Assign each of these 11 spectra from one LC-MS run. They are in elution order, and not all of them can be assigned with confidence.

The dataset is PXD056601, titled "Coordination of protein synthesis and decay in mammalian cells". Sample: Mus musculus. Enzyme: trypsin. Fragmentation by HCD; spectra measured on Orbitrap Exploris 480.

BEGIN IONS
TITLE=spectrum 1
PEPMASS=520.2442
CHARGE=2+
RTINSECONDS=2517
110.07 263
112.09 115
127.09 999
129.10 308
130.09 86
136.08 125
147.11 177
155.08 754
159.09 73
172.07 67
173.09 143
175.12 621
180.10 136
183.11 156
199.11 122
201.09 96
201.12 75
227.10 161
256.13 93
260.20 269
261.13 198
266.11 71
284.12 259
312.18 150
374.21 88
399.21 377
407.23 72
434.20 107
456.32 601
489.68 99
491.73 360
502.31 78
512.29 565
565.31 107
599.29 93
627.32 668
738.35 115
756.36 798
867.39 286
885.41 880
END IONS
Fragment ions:
- y1 +R, 175.12
- y2 +H, 312.18
- y3 +S, 399.21
- y4 +L, 512.29
- y5 +D, 627.32
- y6 +E, 756.36
- y7 +E, 885.41
- y8(2+) +P, 491.73
- b2 +GP, 155.08
- b3 +E, 284.12
- y6-H2O, 738.35
- y7-H2O, 867.39
- y7-H2O(2+), 434.20
- b3-H2O, 266.11
- a2, 127.09
- a3, 256.13
- LS-H2O internal, 183.11
- PE-CO internal, 199.11
- LS internal, 201.12
- PE internal, 227.10
- immonium H, 110.07
- immonium R-NH3, 112.09
ID: GPEEDLSHR
Confidence: near certain, 99%
Mods: none; Source protein: Putative divalent cation/proton antiporter TMEM165 (Tmem165, P52875); Measured neutral mass: 1038.474 Da

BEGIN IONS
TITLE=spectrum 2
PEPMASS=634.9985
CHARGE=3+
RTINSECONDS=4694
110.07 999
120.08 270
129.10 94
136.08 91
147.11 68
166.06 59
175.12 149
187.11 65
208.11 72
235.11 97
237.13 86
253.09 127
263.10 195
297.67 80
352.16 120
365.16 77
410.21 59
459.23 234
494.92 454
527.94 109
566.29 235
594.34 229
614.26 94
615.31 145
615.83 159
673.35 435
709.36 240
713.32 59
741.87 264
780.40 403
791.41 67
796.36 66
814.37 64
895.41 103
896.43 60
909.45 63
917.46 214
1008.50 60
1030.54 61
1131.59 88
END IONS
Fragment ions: none
ID: unknown
Measured neutral mass: 1901.974 Da

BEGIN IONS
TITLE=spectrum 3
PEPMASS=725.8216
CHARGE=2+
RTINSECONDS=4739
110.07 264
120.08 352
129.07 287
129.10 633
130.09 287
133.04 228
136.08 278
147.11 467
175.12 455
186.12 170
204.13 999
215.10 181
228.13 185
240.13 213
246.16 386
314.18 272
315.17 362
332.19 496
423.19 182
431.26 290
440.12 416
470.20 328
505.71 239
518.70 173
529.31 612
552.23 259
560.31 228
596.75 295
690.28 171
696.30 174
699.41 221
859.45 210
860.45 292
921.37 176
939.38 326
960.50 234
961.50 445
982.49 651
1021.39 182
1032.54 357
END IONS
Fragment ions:
- y1 +K, 147.11
- y2 +G, 204.13
- y3 +Q, 332.19
- y4 +V, 431.26
- y5 +E, 560.31
- b2 +VD, 215.10
- y1-H2O, 129.10
- y1-NH3, 130.09
- y2-H2O, 186.12
- y3-H2O, 314.18
- y3-NH3, 315.17
ID: VDINAPEVEVQGK and an iron(III) ion in place of three protons (+52.911 Da), position not fixed by the fragments
Confidence: very likely, 90%
Source protein: AHNAK nucleoprotein (Ahnak, E9Q616); Measured neutral mass: 1449.629 Da

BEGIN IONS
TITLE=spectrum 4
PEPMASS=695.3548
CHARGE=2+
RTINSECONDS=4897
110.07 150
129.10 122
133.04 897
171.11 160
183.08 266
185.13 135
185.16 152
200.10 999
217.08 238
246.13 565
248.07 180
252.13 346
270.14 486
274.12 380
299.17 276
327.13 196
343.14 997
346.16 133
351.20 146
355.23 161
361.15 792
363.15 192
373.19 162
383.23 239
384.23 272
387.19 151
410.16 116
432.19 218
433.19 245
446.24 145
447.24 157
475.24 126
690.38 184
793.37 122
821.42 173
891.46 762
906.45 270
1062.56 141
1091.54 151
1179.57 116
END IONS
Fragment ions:
- y3 +FGK, 351.20
- y9, 891.46
- y9(2+), 446.24
- y11 +AQ[Deamidated], 1091.54
- b2 +AQ, 200.10
- b3 +V, 299.17
- y1-H2O, 129.10
- b2-NH3, 183.08
- PGGD internal, 327.13
- GDTI internal, 387.19
ID: AQVAQ[Deamidated]PGGDTIFGK
Confidence: toss-up, 60%
Measured neutral mass: 1388.695 Da

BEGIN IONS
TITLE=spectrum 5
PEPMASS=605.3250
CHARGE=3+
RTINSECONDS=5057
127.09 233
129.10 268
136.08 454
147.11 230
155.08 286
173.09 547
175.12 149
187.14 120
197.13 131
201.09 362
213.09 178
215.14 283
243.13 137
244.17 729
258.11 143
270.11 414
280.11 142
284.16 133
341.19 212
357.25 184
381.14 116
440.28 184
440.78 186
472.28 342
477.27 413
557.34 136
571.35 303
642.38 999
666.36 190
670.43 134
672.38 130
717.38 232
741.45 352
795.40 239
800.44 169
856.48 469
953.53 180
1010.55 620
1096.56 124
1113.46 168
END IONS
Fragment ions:
- y1 +K, 147.11
- y7, 717.38
- b2 +EL, 243.13
- y1-H2O, 129.10
- a2, 215.14
ID: ELIEQLQNKPSDLGTK via the M+1 peak
Confidence: long shot, 25%
Other possibilities: ELIEQ[Deamidated]LQNKPSDLGTK - long shot, 10%; ELIEQLQ[Deamidated]NKPSDLGTK - long shot, 10%; ELIEQLQN[Deamidated]KPSDLGTK - long shot, 5%
Measured neutral mass: 1812.953 Da (M+1 peak)

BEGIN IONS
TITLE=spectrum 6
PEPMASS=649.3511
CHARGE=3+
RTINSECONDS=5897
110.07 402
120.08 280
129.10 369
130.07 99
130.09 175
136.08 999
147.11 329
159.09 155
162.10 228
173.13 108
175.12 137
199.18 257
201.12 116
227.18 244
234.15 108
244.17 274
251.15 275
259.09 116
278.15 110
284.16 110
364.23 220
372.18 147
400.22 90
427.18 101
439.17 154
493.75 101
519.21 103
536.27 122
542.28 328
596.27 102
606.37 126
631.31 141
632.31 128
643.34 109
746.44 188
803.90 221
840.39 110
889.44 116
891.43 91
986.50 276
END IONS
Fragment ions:
- y1 +K, 147.11
- y2 +P, 244.17
- y8, 889.44
- y9 +P, 986.50
- y9(2+), 493.75
- y10(2+) +P, 542.28
- b2 +LH, 251.15
- b3 +I, 364.23
- b5 +IE, 606.37
- y1-H2O, 129.10
- y1-NH3, 130.09
- parent-H2O(3+), 643.34
- PPTGN[Deamidated]Q internal, 596.27
- immonium H, 110.07
- immonium F, 120.08
ID: LHIIEVGTPPTGN[Deamidated]QPFPK
Confidence: toss-up, 50%
Other possibilities: LHIIEVGTPPTGNQ[Deamidated]PFPK - long shot, 35%
The fragments leave the site open.
Measured neutral mass: 1945.031 Da

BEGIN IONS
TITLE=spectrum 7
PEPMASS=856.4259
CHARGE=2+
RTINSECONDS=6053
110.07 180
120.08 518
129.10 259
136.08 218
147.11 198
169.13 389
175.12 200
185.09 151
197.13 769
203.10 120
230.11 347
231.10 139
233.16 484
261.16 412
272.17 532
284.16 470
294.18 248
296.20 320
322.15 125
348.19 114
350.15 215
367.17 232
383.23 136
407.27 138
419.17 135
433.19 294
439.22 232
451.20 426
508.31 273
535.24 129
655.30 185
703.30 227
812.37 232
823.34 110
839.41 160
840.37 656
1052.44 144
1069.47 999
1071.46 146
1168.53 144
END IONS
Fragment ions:
- y2 +PN, 230.11
- y3 +H, 367.17
- y9, 1069.47
- y9(2+), 535.24
- y10 +V, 1168.53
- b2 +FL, 261.16
- b3 +S, 348.19
- y3-NH3, 350.15
- y7-H2O, 840.37
- y9-NH3, 1052.44
- a2, 233.16
- PV-CO internal, 169.13
- SP internal, 185.09
- PV internal, 197.13
- SPV internal, 284.16
- PVV internal, 296.20
- SPVV internal, 383.23
- PNYDNV internal, 703.30
- immonium H, 110.07
- immonium F, 120.08
- immonium Y, 136.08
ID: FLSPVVPNYDNVHPN
Confidence: very likely, 90%
Mods: none; Source protein: Eukaryotic translation initiation factor 3 subunit L (Eif3l, Q8QZY1); Measured neutral mass: 1710.837 Da

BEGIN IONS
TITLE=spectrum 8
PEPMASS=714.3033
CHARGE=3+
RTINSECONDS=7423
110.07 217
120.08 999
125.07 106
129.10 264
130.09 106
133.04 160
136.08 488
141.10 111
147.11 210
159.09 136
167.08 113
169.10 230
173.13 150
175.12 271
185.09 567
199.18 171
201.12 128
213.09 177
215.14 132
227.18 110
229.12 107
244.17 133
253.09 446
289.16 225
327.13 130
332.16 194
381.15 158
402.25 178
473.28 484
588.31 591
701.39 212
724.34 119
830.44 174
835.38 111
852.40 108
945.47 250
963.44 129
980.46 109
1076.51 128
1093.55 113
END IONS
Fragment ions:
- y1 +R, 175.12
- y3 +GG, 289.16
- y4 +I, 402.25
- y5 +A, 473.28
- y6 +D, 588.31
- y7 +I, 701.39
- y8 +E, 830.44
- b2 +DH, 253.09
- b3 +Q, 381.15
- II-CO internal, 199.18
- ID-CO internal, 201.12
- II internal, 227.18
- ID internal, 229.12
- immonium H, 110.07
- immonium F, 120.08
- immonium C(cam), 133.04
ID: DHQPC[Carbamidomethyl]IIFM[Oxidation]DEIDAIGGR plus a calcium ion in place of two protons (+37.947 Da), site not determined
Confidence: very likely, 85%
Source protein: 26S proteasome regulatory subunit 10B (Psmc6, P62334); Measured neutral mass: 2139.888 Da

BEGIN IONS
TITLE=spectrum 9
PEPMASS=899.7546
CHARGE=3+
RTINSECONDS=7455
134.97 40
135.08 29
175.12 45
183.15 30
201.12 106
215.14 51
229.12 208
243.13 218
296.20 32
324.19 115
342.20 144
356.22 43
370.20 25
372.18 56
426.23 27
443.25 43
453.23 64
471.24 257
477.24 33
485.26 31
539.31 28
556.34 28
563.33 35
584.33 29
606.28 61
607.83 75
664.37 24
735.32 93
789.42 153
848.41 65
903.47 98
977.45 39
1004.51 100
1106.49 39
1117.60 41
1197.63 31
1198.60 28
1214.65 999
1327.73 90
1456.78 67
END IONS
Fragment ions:
- y1 +R, 175.12
- y4 +NST, 477.24
- y5 +E, 606.28
- y6 +E, 735.32
- y7 +L, 848.41
- y8 +E, 977.45
- y9 +E, 1106.49
ID: ALDTLYNIISNDEEEELEENSTR
Confidence: very likely, 90%
Mods: none; Source protein: General vesicular transport factor p115 (Uso1, Q9Z1Z0); Measured neutral mass: 2696.242 Da

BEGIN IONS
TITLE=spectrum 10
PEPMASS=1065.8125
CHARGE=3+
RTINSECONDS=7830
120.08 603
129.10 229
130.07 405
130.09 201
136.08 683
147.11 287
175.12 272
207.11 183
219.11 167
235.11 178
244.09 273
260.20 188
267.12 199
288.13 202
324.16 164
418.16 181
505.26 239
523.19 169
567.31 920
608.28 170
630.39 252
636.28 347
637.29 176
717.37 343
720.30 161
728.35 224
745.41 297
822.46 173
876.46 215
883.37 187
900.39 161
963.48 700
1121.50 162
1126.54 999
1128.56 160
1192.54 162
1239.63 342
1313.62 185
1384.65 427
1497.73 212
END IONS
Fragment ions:
- y1 +K, 147.11
- y2 +L, 260.20
- y5 +QEL, 630.39
- y6 +D, 745.41
- y7 +M, 876.46
- y8 +S, 963.48
- y9 +Y, 1126.54
- y10 +I, 1239.63
- b5, 636.28
- b7 +TY, 900.39
- y1-H2O, 129.10
- y1-NH3, 130.09
- y23-H2O(2+), 1384.65
- b6-NH3, 720.30
- b7-NH3, 883.37
- a2, 267.12
- a5, 608.28
- NE internal, 244.09
- SSNE internal, 418.16
- immonium F, 120.08
- immonium Y, 136.08
ID: YMNNITYYFDNVSSNEIYSMDQELLK via the M+1 peak
Confidence: toss-up, 45%
Other possibilities: YMNNITYYFDNVSSN[Deamidated]EIYSMDQELLK - long shot, 20%; YMNNITYYFDN[Deamidated]VSSNEIYSMDQELLK - long shot, 20%
The 1 Da shift has two readings: isotope or deamidation.
Source protein: La-related protein 1 (Larp1, Q6ZQ58); Measured neutral mass: 3194.416 Da (M+1 peak)

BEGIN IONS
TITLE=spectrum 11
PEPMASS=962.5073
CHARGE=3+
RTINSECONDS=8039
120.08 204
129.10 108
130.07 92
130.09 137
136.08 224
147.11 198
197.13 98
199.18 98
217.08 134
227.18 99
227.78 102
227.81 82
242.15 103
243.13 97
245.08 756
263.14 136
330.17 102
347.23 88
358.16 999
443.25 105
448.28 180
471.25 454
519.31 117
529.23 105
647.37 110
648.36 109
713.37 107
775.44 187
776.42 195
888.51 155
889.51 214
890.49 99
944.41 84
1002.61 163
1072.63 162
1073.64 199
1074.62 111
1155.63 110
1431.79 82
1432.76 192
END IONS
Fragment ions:
- y1 +K, 147.11
- y3 +TV, 347.23
- y4 +T, 448.28
- y5 +A, 519.31
- y6 +Q, 647.37
- y7 +Q, 775.44
- y8 +I, 888.51
- y10 +AL, 1072.63
- y14, 1431.79
- b2 +DE, 245.08
- b3 +L, 358.16
- b4 +I, 471.25
- b6 +LE, 713.37
- y1-H2O, 129.10
- y1-NH3, 130.09
- a2, 217.08
- a3, 330.17
- a4, 443.25
- LI-CO internal, 199.18
- LI internal, 227.18
- IQ internal, 242.15
- EL internal, 243.13
- y8 iso1, 889.51
- y10 iso1, 1073.64
ID: DELILEGNDIELVSNSAALIQQATTVK via the M+1 peak
Confidence: toss-up, 55%
Other possibilities: DELILEGNDIELVSN[Deamidated]SAALIQQATTVK - long shot, 25%; DELILEGN[Deamidated]DIELVSNSAALIQQATTVK - long shot, 5%
Measured neutral mass: 2884.500 Da (M+1 peak)